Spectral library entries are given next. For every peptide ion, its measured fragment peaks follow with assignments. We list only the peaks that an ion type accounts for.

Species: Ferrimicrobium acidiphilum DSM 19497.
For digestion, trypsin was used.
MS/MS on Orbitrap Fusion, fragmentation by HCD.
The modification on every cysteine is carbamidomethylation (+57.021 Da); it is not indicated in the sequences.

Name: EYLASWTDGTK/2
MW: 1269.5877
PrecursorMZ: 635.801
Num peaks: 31
129.102 26 y1-H2O+
136.076 57 imm Y
147.113 25 y1+
157.133 25 int(LA-CO)
159.092 29 imm W
185.129 32 int(LA)
248.161 12 y2+
249.161 16 int(YL-CO)
265.119 421 a2+
275.104 97 b2-H2O+
277.154 14 int(YL)
293.114 322 b2+
305.182 102 y3+
388.187 310 b3-H2O+
406.197 106 b3+
420.209 71 y4+
424.203 31 y8-H2O++
459.225 70 b4-H2O+
477.234 21 b4+
480.742 44 y9-H2O++
489.750 19 y9++
521.258 187 y5+
546.258 37 b5-H2O+
707.336 301 y6+
776.360 52 y7-H2O+
777.348 14 y7-NH3+
794.369 959 y7+
847.395 97 y8-H2O+
865.406 999 y8+
960.478 37 y9-H2O+
978.489 559 y9+
Estimated confidence: very strong, 99%

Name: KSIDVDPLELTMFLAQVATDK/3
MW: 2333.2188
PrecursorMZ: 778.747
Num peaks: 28
340.188 74 int(PLE)
363.189 295 y3+
434.226 184 y4+
499.265 131 b9++
533.295 183 y5+
543.315 99 b5+
555.806 180 b10++
597.326 688 b11-H2O++
606.333 237 b11++
658.345 248 b6+
661.357 278 y6+
662.850 195 b12-H2O++
732.391 889 y7+
745.389 183 b13++
772.746 177 parent-H2O+++
801.929 83 b14++
845.475 595 y8+
868.482 268 b8+
951.008 110 b17++
992.543 999 y9+
997.524 746 b9+
1110.612 255 b10+
1123.584 363 y10+
1193.646 236 b11-H2O+
1194.633 79 b11-NH3+
1211.661 208 b11+
1224.636 314 y11+
1342.706 242 b12+
Estimated confidence: very strong, 99%

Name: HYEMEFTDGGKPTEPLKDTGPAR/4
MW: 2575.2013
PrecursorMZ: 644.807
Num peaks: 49
175.119 73 y1+
186.123 73 int(GK)
273.135 182 a2+
301.129 394 b2+
372.704 211 y7++
390.136 64 int(EME)
400.232 99 y4+
412.161 84 b3-H2O+
477.772 375 y9++
501.279 427 y5+
508.611 448 y15+++
546.953 123 y16+++
561.213 131 b4+
580.635 143 y17+++
580.971 187 y17+++ isotope
616.306 823 y6+
629.656 95 y18+++
629.994 138 y18+++ isotope
640.305 218 parent-H2O++++
640.557 696 parent-NH3++++
640.809 516 parent-NH3++++ isotope
641.344 999 y12++
690.257 523 b5+
692.654 113 b18+++
692.986 270 b18+++ isotope
716.354 132 y20+++
733.905 66 y14++
744.402 393 y7+
759.368 338 y21+++
762.413 317 y15++
802.845 84 b14-H2O++
809.331 65 a6+
811.847 407 b14++
812.347 534 b14++ isotope
813.723 218 y22+++
814.056 578 y22+++ isotope
819.929 430 y16++
837.326 446 b6+
857.481 80 y8+
870.453 264 y17++
870.953 332 y17++ isotope
916.913 302 b16++
920.364 64 b7-H2O+
938.372 107 b7+
943.985 139 y18++
954.539 228 y9+
1053.399 334 b8+
1167.442 269 b10+
1281.684 183 y12+
Estimated confidence: very strong, 99%